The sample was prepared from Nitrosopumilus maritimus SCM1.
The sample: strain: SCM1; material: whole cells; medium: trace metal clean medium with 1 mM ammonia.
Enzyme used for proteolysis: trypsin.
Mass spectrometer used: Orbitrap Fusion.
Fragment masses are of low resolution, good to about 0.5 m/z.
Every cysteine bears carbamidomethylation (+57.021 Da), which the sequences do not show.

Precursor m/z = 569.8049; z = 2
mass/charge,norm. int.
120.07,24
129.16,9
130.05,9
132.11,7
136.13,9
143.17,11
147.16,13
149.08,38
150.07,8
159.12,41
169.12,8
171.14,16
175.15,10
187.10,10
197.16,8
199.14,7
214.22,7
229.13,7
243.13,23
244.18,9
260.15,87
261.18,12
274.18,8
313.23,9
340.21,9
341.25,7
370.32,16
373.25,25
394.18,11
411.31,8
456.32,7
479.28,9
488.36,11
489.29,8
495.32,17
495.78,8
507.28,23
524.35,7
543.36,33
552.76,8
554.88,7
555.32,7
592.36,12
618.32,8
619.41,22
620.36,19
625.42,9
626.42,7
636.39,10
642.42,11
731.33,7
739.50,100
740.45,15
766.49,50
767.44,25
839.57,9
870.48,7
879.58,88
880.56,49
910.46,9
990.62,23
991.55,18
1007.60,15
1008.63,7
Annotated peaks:
- y1, 147.16
- y4, 488.36
- y5, 619.41
- y6, 766.49
- y7, 879.58
- y8, 1007.60
- y1-H2O, 129.16
- y8-NH3, 990.62
- b2-NH3, 243.13
- b2 or y2, 260.15
- b3 or y3, 373.25
- immonium F, 120.07
- y6 isotope, 767.44
- y7 isotope, 880.56
- y8-NH3 isotope, 991.55
- y8 isotope, 1008.63
Proposed peptide: MQLFMDILK (confidence 0.99)
Mods: none; Intensity explained: 43%; Bonds covered: 6 of 8; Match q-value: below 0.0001; Source protein: DNA helicase (Nmar_0242, A9A310); Protein positions: 633-641; Order not shown by the fragments: D6-L8